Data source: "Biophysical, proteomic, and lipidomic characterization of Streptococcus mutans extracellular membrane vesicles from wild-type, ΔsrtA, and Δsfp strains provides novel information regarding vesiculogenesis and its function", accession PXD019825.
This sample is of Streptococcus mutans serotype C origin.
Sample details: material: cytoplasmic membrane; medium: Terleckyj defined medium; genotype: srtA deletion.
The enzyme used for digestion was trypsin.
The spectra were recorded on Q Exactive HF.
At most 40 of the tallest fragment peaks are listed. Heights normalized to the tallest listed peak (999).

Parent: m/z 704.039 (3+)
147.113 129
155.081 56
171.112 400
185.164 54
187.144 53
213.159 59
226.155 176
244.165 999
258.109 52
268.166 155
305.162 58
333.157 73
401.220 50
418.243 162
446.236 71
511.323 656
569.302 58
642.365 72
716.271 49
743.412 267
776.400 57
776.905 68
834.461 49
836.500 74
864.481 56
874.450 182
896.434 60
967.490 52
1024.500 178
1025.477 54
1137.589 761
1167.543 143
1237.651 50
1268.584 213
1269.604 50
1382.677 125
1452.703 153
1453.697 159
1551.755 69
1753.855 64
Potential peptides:
1. LGAGFIVALTGDVMTMPGLPK with a sodium ion in place of a proton (+21.982 Da); the site is not settled (good, 90%)
Fragment annotation: 147.113 -> y1, 155.081 -> internal PG, 171.112 -> b2, 185.164 -> internal IV-CO, 213.159 -> internal IV, 226.155 -> y2-H2O, 244.165 -> y2, 268.166 -> internal PGL, 333.157 -> internal GAGF, 418.243 -> a5, 446.236 -> b5, 511.323 -> y5, 642.365 -> y6, 743.412 -> y7, 776.400 -> y15 2+, 776.905 -> y15 2+ isotope, 874.450 -> y8, 1137.589 -> b12, 1167.543 -> y11, 1268.584 -> y12, 1452.703 -> y14, 1453.697 -> y14 isotope, 1753.855 -> b18